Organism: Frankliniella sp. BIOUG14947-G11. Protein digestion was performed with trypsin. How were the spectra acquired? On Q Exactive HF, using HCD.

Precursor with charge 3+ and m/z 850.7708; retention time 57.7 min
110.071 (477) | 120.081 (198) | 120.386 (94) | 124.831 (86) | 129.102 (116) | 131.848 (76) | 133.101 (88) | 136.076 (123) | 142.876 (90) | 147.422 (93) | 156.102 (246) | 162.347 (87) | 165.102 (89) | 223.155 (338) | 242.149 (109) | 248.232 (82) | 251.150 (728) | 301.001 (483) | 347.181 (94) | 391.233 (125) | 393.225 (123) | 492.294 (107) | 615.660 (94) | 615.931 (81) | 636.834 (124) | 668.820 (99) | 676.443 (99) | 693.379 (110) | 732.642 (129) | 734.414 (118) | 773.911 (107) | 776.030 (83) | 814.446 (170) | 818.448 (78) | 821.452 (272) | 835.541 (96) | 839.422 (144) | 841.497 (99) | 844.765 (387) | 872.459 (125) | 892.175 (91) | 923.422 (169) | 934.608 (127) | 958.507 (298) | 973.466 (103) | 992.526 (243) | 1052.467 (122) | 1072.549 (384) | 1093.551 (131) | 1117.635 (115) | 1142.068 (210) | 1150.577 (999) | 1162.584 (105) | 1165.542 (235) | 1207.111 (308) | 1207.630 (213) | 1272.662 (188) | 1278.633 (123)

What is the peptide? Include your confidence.
HLNSDQLDEILK[Lactyl]NHSEIVFAR
Est. probability: 90%

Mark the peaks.
1150.58 [y(19)²⁺]; 251.15 [b(2)]; 110.07 [H immonium]; 844.77 [precursor-H2O³⁺]; 1072.55 [y(9)]; 223.16 [a(2)]; 1207.11 [y(20)²⁺]; 958.51 [y(8)]; 821.45 [y(7)]; 992.53 [y(16)²⁺]; 1165.54 [b(10)]; 1142.07 [y(19)-NH3²⁺]; 120.08 [F immonium]; 1272.66 [y(10)]; 814.45 [y(13)²⁺]; 923.42 [b(8)]; 1093.55 [y(18)²⁺]; 636.83 [y(10)²⁺]; 1278.63 [b(11)]; 393.23 [y(3)]; 1052.47 [b(9)]; 734.41 [y(6)]; 693.38 [y(11)²⁺]; 242.15 [internal QL]; 492.29 [y(4)]; 973.47 [b(16)²⁺]; 347.18 [b(3)-H2O]

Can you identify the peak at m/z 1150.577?
At m/z 1150.577 the ion is y(19)²⁺, which denotes the last 19 residues (NSDQLDEILKNHSEIVFAR), charge 2+.

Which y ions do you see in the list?
y3, y4, y6, y7, y8, y9, y10, y11, y13, y16, y18, y19 and y20.